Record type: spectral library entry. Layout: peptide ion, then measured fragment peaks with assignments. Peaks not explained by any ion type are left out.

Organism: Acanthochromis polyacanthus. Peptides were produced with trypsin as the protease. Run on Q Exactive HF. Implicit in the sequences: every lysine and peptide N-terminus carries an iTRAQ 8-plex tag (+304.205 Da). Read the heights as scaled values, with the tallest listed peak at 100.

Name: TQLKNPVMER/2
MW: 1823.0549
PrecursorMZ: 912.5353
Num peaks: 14
175.1188 100 y1
305.2094 40 tag ion
406.2570 25 b1
435.2007 18 y3
534.3216 26 b2
631.3228 55 y5
647.3973 17 b3
745.3647 30 y6
903.5231 17 parent-H2O^2+
904.0256 27 parent-NH3^2+
1177.6625 20 y7
1193.7465 21 b5
1290.7520 18 y8
1418.8057 26 y9
Reliability: near certain, 99%

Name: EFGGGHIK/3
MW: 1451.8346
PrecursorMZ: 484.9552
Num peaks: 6
110.0715 100 Imm-H
305.2101 12 tag ion
451.3156 35 y1
564.3991 10 y2
638.3571 6 b3
752.4000 21 b5
Reliability: very likely, 90%

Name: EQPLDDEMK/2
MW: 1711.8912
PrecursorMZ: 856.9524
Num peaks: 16
305.2105 26 tag ion
406.2566 9 a1
434.2531 100 b1
441.1992 10 int. PLDD
451.3214 44 y1
534.3169 22 a2
562.3118 100 b2
582.3580 21 y2
711.4012 16 y3
772.4579 8 b4
826.4308 22 y4
887.4755 20 b5
1002.5021 19 b6
1131.5421 13 b7
1151.5928 33 y7
1262.6162 20 y8-NH3
Reliability: near certain, 99%